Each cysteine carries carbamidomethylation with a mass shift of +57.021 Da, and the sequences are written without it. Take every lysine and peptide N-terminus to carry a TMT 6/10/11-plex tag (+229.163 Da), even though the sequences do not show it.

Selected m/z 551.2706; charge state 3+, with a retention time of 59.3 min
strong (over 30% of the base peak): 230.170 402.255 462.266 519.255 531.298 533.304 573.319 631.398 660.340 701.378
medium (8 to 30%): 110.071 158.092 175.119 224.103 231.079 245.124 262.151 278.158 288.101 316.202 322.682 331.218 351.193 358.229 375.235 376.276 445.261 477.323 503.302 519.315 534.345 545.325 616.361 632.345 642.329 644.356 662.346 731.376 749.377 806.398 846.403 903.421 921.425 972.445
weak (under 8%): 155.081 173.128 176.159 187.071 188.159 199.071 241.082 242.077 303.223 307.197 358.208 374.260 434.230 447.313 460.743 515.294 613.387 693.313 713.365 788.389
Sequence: TAEEAN[Deamidated]GSEASLSR 0.99
Theoretical neutral mass: 1650.7900 Da
Bond coverage: 13 of 13
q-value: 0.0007
Measured neutral mass: 1650.790 Da
Peak labels: 158.092 (y1-17), 175.119 (y1), 187.071 (int(AN[Deamidated])), 230.170 (intact tag), 245.124 (y2-17), 262.151 (y2), 303.223 (a1), 331.218 (b1), 358.208 (y3-17), 374.260 (a2), 375.235 (y3), 402.255 (b2), 462.266 (y4), 503.302 (a3), 515.294 (y5-18), 531.298 (b3), 533.304 (y5), 632.345 (a4), 642.329 (b4-18), 660.340 (b4), 662.346 (y6), 713.365 (b5-18), 731.376 (b5), 749.377 (y7), 788.389 (y8-18), 806.398 (y8), 846.403 (b6), 903.421 (b7), 921.425 (y9), 972.445 (b8-18)

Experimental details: Biological source: Sus scrofa domesticus. The study compares lung proteomes of control pigs and pigs that breathed hydrogen sulfide, using this as a test case for MS2, SPS-MS3 and real-time-search MS3 acquisition of TMT-labelled peptides. All conditions are pooled in one TMT 11-plex, so each run holds a mix of control and H2S samples and differs only in acquisition method. Conditions of this sample: material: lung tissue; tmt mix: control and hydrogen sulfide inhalation lung samples; fraction: fraction 4. Peptides were generated by digestion with trypsin. How were the spectra acquired? On Orbitrap Fusion Lumos, using HCD.